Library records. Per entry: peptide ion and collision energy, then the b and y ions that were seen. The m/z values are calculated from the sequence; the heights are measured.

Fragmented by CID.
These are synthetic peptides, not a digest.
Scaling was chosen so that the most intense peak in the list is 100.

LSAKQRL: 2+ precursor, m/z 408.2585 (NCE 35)
200.63 3 b4^2
201.12 5 b2
264.66 2 b5^2
272.68 4 y4^2
288.20 3 y2
308.20 29 y5^2
342.71 14 b6^2
351.72 100 y6^2
416.26 21 y3
544.36 13 y4
615.39 20 y5
702.43 6 y6

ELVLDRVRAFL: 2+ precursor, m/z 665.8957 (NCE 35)
243.13 9 b2
279.17 3 y2
342.20 4 b3
381.24 100 y6^2
413.25 2 b7^2
438.76 3 y7^2
455.29 2 b4
491.30 21 b8^2
495.30 5 y8^2
506.31 11 y4
526.81 7 b9^2
544.83 20 y9^2
570.31 10 b5
600.35 61 b10^2
601.37 57 y10^2
605.38 28 y5
726.41 6 b6
761.48 17 y6
825.48 5 b7
876.51 2 y7
989.59 2 y8
1052.62 2 b9

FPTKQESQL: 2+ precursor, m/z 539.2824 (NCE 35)
245.13 14 b2
260.16 5 y2
346.18 5 b3
347.19 7 y3
409.71 9 b7^2
417.22 3 y7^2
465.75 100 y8^2
473.74 36 b8^2
474.27 23 b4
476.24 2 y4
602.33 5 b5
604.29 4 y5
731.37 18 b6
732.39 15 y6
818.40 15 b7
833.44 29 y7
930.49 6 y8
946.46 6 b8

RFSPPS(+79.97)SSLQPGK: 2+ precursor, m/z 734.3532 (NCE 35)
301.19 44 y3
304.18 10 b2
358.70 1 y7^2
391.21 15 b3
420.18 2 b7^2
429.25 7 y4
442.20 1 y8^2
488.26 6 b4
490.73 2 y9^2
520.23 4 b9^2
542.33 6 y5
582.77 1 y11^2
585.31 5 b5
629.36 5 y6
632.79 5 b11^2
656.30 3 y12^2
661.30 3 b12^2
716.39 100 y7
752.31 1 b6
839.34 2 b7
883.39 4 y8
926.38 1 b8
980.44 5 y9
1039.46 3 b9
1077.50 10 y10
1164.53 3 y11
1167.52 39 b10
1311.60 2 y12
1321.59 2 b12

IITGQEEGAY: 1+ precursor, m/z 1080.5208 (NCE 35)
439.18 3 y4
513.30 4 b5
568.22 4 y5
642.35 7 b6
696.28 4 y6
753.30 15 y7
771.39 17 b7
828.41 10 b8
854.35 39 y8
899.45 100 b9
967.44 1 y9

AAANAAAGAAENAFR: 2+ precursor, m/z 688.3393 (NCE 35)
322.19 12 y2
328.16 5 b4
393.22 6 y3
399.20 11 b5
453.73 5 y9^2
470.24 11 b6
507.27 17 y4
524.76 45 y11^2
541.27 12 b7
581.78 15 y12^2
598.29 8 b8
617.30 10 y13^2
636.31 29 y5
652.82 18 y14^2
669.33 16 b9
707.35 46 y6
740.37 11 b10
778.38 23 y7
835.41 100 y8
869.41 9 b11
906.44 62 y9
977.48 42 y10
983.45 4 b12
1048.52 9 y11
1054.49 12 b13
1162.56 2 y12
1201.56 6 b14

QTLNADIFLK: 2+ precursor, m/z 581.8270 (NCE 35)
260.20 26 y2
343.20 3 b3
353.71 3 y6^2
407.27 65 y3
410.73 6 y7^2
457.24 6 b4
467.27 6 y8^2
517.80 15 y9^2
520.35 9 y4
528.28 9 b5
635.38 9 y5
706.41 6 y6
756.39 41 b7
820.46 6 y7
903.46 24 b8
1016.54 100 b9
1034.59 6 y9

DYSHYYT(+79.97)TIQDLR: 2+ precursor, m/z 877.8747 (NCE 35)
288.20 15 y2
373.21 2 y6^2
403.23 3 y3
415.16 1 b6^2
463.72 2 y7^2
503.19 10 b4
505.67 1 b7^2
531.29 24 y4
545.25 5 y8^2
612.73 4 b9^2
644.37 14 y5
666.25 15 b5
676.76 2 b10^2
695.31 10 y10^2
738.83 3 y11^2
745.42 38 y6
820.36 100 y12^2
829.32 60 b6
926.43 4 y7
1089.50 10 y8
1224.46 2 b9
1252.56 10 y9
1352.52 5 b10
1467.55 10 b11
1580.63 3 b12